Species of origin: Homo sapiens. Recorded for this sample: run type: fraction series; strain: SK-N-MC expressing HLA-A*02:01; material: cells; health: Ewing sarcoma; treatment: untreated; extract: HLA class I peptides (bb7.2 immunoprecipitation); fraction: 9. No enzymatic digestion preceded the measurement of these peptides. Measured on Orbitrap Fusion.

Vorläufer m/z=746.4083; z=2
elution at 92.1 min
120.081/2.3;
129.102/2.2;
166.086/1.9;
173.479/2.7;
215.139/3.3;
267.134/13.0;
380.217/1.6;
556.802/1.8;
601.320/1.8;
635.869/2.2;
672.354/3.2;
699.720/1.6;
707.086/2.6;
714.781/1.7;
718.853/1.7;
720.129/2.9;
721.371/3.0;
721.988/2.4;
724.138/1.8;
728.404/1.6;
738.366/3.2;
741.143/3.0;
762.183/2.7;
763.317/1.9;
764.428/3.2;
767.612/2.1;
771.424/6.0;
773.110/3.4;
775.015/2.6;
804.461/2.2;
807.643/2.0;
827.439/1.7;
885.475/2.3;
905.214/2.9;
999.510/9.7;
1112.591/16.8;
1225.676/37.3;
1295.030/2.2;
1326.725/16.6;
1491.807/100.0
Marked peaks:
m/z 166.09: y1 +F
m/z 267.13: y2 +T
m/z 380.22: y3 +I
m/z 601.32: b5
m/z 672.35: b6 +A
m/z 771.42: b7 +V
m/z 885.48: b8 +N
m/z 999.51: b9 +N
m/z 1112.59: b10 +I
m/z 556.80: b10 2+
m/z 1225.68: b11 +I
m/z 1326.73: b12 +T
m/z 1491.81: parent
m/z 215.14: internal TL
m/z 120.08: Imm-F
Best hit: KTLEEAVNNIITF
ID confidence: confident
PTMs: none; Molecular formula: C67H110N16O22; Matched intensity: 79%; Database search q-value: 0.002; Source protein: Coatomer subunit gamma-2 (COPG2, Q9UBF2); Protein positions: 792-804; Taxon: Homo sapiens; Order taken from the database: K1-E5